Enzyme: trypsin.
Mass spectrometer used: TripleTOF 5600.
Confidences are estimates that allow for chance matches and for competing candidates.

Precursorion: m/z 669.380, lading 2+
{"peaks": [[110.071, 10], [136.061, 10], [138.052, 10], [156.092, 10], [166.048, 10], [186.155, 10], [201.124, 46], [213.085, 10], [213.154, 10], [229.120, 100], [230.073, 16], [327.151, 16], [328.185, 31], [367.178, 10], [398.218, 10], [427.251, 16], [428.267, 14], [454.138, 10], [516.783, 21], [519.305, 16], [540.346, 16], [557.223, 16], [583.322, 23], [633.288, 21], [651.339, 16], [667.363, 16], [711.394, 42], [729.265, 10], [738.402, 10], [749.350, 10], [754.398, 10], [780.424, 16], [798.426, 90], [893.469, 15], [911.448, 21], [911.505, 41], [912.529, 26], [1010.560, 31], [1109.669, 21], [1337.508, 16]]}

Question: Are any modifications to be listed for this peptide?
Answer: The answer is no.

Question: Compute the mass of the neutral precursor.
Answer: Result 1336.745 Da; calc: (m/z − 1.00728) × 2.

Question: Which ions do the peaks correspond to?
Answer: 583.322 is y(5) | 711.394 is y(7) | 798.426 is y(8) | 911.505 is y(9) | 1010.560 is y(10) | 229.120 is b(2) | 328.185 is b(3) | 427.251 is b(4) | 540.346 is b(5) | 428.267 is y(4)-H2O | 780.424 is y(8)-H2O | 201.124 is a(2) | 110.071 is immonium H

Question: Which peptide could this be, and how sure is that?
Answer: DIVVLSGAHTLGR (0.99)

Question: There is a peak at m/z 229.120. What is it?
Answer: m/z 229.120 represents b(2), namely the first 2 residues (DI), charge 1+.